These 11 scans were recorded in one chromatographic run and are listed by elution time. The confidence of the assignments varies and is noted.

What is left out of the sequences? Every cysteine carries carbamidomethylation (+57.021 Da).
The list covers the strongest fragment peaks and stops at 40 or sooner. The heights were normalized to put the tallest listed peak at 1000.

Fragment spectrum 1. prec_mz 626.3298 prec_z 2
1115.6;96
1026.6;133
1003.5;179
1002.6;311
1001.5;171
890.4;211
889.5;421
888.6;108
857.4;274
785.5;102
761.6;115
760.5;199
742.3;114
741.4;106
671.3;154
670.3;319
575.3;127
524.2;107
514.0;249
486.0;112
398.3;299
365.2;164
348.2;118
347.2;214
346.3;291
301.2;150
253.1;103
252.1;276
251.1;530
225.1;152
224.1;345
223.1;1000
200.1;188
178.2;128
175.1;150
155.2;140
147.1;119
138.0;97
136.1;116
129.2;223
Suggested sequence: HIIFAPSSHN(deam)K
ID confidence: 90%
Could also be: nothing close
Error: +3.4 ppm | Matched intensity: 36% | Cleavages seen: 5 of 10
Assigned peaks: y1-H2O 129.2; y1 147.1; a2 223.1; b2 251.1; b3-H2O 346.3; y6 670.3; y6 isotope 671.3; y7 741.4; y8 888.6; y9 1001.5

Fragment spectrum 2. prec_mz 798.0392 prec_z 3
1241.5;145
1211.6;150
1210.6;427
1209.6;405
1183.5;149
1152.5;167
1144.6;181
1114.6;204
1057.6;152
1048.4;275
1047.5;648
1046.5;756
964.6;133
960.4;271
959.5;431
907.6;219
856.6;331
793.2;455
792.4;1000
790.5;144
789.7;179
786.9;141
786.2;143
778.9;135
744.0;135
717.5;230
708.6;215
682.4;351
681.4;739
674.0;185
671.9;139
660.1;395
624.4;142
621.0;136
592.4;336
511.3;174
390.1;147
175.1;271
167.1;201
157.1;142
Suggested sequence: RPGAELGPEGSTGHSYNQ(deam)YSQR
ID confidence: 50%
Could also be: RPGAELGPEGSTGHSYN(deam)QYSQR - 20%; RPGAELGPEGSTGHSYNQYSQ(deam)R - 20%
The peaks do not settle the modification site.
Assigned peaks for the first candidate: y1-H2O 157.1; y1 175.1; y3 or b8²⁺ 390.1; b5 511.3; y9²⁺ 592.4; y10²⁺ 621.0; b6 624.4; b14²⁺ 674.0; b7 681.4; b15-H2O²⁺ 708.6; b15²⁺ 717.5; precursor-H2O³⁺ 792.4; y15²⁺ 856.6; b9 907.6; y7 959.5; y7 isotope 960.4; b10 964.6; y8 1046.5; b12 1152.5; y9 1183.5; b13 1209.6

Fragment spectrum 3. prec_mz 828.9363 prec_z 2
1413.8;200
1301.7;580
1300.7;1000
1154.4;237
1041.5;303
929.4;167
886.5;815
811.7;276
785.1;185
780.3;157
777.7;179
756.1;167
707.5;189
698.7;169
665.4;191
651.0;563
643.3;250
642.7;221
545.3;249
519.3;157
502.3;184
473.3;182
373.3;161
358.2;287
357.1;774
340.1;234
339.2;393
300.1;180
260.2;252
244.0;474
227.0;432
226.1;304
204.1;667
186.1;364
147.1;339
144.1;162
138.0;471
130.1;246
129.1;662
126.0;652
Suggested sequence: KN(deam)IPEGSHQYELLK
ID confidence: 98%
Could also be: nothing close
Error: +3.7 ppm | Matched intensity: 50% | Cleavages seen: 7 of 13
Assigned peaks: y1-H2O 129.1; y1 147.1; b2-H2O 226.1; b2-NH3 227.0; b2 244.0; y2 260.2; b3-H2O 339.2; b3 357.1; y3 373.3; y4 502.3; y11²⁺ 651.0; y5 665.4; y12²⁺ 707.5; b13²⁺ or y13-H2O²⁺ 756.1; y11 1300.7; y11 isotope 1301.7; y12 1413.8

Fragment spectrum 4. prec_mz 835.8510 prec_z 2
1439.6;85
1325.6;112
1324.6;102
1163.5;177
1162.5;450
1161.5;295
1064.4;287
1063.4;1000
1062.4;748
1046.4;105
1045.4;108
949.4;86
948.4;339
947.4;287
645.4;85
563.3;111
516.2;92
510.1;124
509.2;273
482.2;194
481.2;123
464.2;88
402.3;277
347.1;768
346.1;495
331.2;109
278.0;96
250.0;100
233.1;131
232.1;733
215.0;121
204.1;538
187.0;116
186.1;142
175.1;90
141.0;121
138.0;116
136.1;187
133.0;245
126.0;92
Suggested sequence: CANYVN(deam)GN(deam)MENAVGR
ID confidence: 55%
Could also be: CAN(deam)YVN(deam)GNMENAVGR - 30%
The peaks do not settle the modification site.
Assigned peaks for the first candidate: a1 133.0; imm(Y) 136.1; y1 175.1; a2 204.1; y2-NH3 or b2-NH3 215.0; y2 or b2 232.1; y3 331.2; b3 346.1; y4 402.3; a4 481.2; b4 509.2; b4 isotope 510.1; y5 516.2; y6 645.4; y9 948.4; y9 isotope 949.4; y10-H2O 1045.4; y10 1063.4; y10 isotope 1064.4; y11 1162.5; y11 isotope 1163.5; y12 1325.6; y13 1439.6

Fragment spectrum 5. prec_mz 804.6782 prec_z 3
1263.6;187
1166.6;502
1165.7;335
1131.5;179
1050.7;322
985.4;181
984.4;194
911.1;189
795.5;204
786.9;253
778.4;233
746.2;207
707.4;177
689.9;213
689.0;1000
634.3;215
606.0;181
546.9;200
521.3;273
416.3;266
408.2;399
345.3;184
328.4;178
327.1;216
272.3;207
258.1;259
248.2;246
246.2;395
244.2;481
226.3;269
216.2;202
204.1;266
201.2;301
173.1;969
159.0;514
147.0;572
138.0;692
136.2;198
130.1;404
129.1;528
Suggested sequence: SLGWM(ox)QSDCGHNEDASVICTK at M+1
ID confidence: 99%
Could also be: nothing close
Matched intensity: 41% | Cleavages seen: 11 of 20
Assigned peaks: y1-H2O 129.1; y1 147.0; imm(W) 159.0; a2 173.1; b2 201.2; y2 248.2; b3 258.1; y3 408.2; a4 416.3; y4 521.3; y6 707.4; y13²⁺ 746.2; y7 778.4; y16²⁺ 911.1; y17²⁺ 984.4

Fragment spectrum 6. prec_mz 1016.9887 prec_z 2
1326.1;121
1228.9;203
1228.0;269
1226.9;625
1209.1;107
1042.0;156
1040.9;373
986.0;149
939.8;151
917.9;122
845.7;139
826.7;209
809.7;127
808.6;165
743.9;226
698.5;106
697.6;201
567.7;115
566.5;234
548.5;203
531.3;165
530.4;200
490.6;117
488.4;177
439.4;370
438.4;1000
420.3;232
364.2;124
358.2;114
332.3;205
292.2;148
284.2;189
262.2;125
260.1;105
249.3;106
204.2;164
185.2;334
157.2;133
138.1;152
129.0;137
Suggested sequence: ALM(ox)TN(deam)CVWTIEMKPGHK
ID confidence: 90%
Could also be: nothing close
Error: +2.4 ppm | Matched intensity: 67% | Cleavages seen: 12 of 16
Assigned peaks: a2 157.2; b2 185.2; y2 284.2; b3 332.3; y4-H2O 420.3; y4 438.4; y4 isotope 439.4; b5-H2O 530.4; b5 548.5; y5 566.5; y5 isotope 567.7; y6 697.6; y6 isotope 698.5; y7-H2O 808.6; y7 826.7; y8 939.8; y9 1040.9; y9 isotope 1042.0; y10 1226.9; y10 isotope 1228.0; y11 1326.1

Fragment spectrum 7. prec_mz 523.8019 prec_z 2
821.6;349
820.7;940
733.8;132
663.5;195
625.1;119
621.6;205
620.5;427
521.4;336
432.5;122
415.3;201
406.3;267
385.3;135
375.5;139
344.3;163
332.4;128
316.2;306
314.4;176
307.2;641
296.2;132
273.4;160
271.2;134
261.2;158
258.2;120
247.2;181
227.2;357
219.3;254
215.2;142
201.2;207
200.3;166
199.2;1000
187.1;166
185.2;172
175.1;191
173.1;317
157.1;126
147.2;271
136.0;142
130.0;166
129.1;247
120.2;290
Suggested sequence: LLSIVN(deam)VCK
ID confidence: 99%
Could also be: nothing close
Error: +4.8 ppm | Matched intensity: 52% | Cleavages seen: 7 of 8
Assigned peaks: y1 147.2; a2 199.2; b2 227.2; y4²⁺ 261.2; b3-H2O 296.2; y2 307.2; b3 314.4; y3 406.3; y4 521.4; y5 620.5; y5 isotope 621.6; y7 820.7; y7 isotope 821.6

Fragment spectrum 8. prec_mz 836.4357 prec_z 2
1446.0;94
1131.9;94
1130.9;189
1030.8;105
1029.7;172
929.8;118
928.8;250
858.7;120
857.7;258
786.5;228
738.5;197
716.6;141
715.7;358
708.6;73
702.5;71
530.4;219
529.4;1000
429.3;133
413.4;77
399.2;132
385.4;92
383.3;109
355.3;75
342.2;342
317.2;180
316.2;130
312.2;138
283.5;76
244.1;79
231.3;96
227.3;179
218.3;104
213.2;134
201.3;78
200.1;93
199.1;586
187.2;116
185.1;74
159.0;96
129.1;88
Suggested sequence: LIDAETTAAAWPN(deam)VAK
ID confidence: 98%
Could also be: nothing close
Error: +3.2 ppm | Matched intensity: 74% | Cleavages seen: 12 of 15
Assigned peaks: y1-H2O 129.1; imm(W) 159.0; a2 199.1; y2 218.3; b2 227.3; y3 317.2; b3 342.2; a4 385.4; b4 413.4; y8²⁺ 429.3; y5 529.4; y5 isotope 530.4; y6 715.7; y7 786.5; y8 857.7; y8 isotope 858.7; y9 928.8; y9 isotope 929.8; y10 1029.7; y10 isotope 1030.8; y11 1130.9; y11 isotope 1131.9; y14 1446.0

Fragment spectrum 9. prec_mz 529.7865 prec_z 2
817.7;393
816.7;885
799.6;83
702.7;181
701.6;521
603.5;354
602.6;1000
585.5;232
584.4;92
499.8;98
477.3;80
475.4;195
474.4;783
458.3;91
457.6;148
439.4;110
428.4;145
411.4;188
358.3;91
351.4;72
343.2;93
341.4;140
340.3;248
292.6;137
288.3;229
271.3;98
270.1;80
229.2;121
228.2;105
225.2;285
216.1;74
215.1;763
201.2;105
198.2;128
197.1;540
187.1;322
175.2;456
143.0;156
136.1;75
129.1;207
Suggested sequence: ELN(deam)VQWLR
ID confidence: 99%
Could also be: nothing close
Error: +2.6 ppm | Matched intensity: 63% | Cleavages seen: 6 of 7
Assigned peaks: y1 175.2; b2-H2O 225.2; y2-H2O 270.1; y2 288.3; b3-H2O 340.3; y5²⁺ 351.4; b3 358.3; b4-H2O 439.4; b4 or y3-NH3 457.6; y3 474.4; y3 isotope 475.4; b5 585.5; y4 602.6; y4 isotope 603.5; y5 701.6; y5 isotope 702.7; y6-NH3 799.6; y6 816.7; y6 isotope 817.7

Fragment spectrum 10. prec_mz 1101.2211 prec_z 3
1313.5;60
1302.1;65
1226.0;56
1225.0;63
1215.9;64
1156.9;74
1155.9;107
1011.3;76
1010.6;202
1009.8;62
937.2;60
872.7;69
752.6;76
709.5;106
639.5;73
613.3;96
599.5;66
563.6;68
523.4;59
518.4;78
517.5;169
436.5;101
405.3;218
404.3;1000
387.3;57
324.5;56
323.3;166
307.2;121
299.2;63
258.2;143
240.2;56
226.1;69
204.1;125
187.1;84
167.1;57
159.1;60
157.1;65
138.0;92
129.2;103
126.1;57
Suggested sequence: DASPPQIYSPNDLVVYEKEPGEELLIPCK at M+1
ID confidence: 90%
Could also be: nothing close
Matched intensity: 51% | Cleavages seen: 7 of 28
Assigned peaks: y1-H2O 129.2; b3²⁺ 138.0; a2 159.1; b2 187.1; y2 307.2; y3-NH3 387.3; y3 404.3; y3 isotope 405.3; y4 517.5; y4 isotope 518.4; b7 709.5; y10 1155.9; y10 isotope 1156.9

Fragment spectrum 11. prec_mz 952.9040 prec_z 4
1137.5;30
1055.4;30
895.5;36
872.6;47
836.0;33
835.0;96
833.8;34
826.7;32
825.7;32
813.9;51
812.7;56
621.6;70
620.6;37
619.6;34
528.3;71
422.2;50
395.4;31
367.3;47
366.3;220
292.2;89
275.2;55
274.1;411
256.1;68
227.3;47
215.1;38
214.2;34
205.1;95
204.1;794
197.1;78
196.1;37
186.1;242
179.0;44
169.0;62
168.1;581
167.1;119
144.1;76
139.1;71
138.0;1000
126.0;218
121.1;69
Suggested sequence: CLPGFSASSGEVFTSPSDSCDDIN(deam)ECAPPTAVSCGK at M+1
ID confidence: 45%
Could also be: nothing close
Assigned peaks: b2²⁺ 138.0; y2-H2O or b3²⁺ 186.1; y2 204.1; b2-H2O 256.1; b2 274.1

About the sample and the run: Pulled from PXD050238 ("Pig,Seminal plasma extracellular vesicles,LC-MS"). The specimen is from Sus scrofa domesticus. Extracellular vesicles isolated from seminal plasma by differential ultracentrifugation and 0.22 µm filtration; lysed in 8 M urea, reduced, alkylated, trypsin-digested by FASP; C18 nano-LC with 12-step separation on Orbitrap Fusion, data-dependent MS/MS. Sample details: strain: Yorkshire; material: seminal plasma extracellular vesicles; extract: ultracentrifugation-isolated vesicles, urea lysis, FASP trypsin digest. The proteins had been digested by trypsin. MS instrument: Orbitrap Fusion | fragmentation: HCD. MS2 resolution: low (0.5 m/z tolerance).